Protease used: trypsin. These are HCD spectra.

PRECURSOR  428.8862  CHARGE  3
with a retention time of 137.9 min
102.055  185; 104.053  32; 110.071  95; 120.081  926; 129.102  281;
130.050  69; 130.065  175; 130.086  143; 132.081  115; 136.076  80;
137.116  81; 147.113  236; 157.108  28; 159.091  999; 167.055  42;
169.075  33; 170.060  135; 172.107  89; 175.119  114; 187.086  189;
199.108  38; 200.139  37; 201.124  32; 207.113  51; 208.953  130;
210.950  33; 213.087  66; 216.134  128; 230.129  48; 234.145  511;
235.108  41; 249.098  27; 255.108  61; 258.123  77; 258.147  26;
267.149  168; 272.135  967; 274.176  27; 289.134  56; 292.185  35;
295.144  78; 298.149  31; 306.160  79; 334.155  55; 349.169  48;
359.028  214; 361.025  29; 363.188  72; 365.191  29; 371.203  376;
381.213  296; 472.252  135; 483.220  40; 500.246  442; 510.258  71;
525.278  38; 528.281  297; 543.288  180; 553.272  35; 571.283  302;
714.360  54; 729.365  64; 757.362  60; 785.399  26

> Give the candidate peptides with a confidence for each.
RDVEAWFFSK (very high)

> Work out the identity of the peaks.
{"147.113": "y1", "234.145": "y2", "381.213": "y3", "528.281": "y4", "714.360": "y5", "785.399": "y6", "272.135": "b2", "371.203": "b3", "500.246": "b4", "571.283": "b5", "757.362": "b6", "129.102": "y1-H2O", "130.086": "y1-NH3", "216.134": "y2-H2O", "349.169": "y5-NH3²⁺", "255.108": "b2-NH3", "483.220": "b4-NH3", "553.272": "b5-H2O", "472.252": "a4", "543.288": "a5", "729.365": "a6", "207.113": "int. FS-CO", "230.129": "int. AW-CO", "235.108": "int. FS", "258.123": "int. AW", "267.149": "int. FF-CO", "295.144": "int. FF", "306.160": "int. WF-CO", "334.155": "int. WF", "102.055": "immonium E", "120.081": "immonium F", "159.091": "immonium W"}

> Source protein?
Keratin, type I cytoskeletal 15 (KRT15, P19012), residues 291 to 300.

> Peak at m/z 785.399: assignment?
m/z 785.399 corresponds to y6, i.e. the last 6 residues (AWFFSK), charge 1+.

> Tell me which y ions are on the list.
y1, y2, y3, y4, y5 and y6.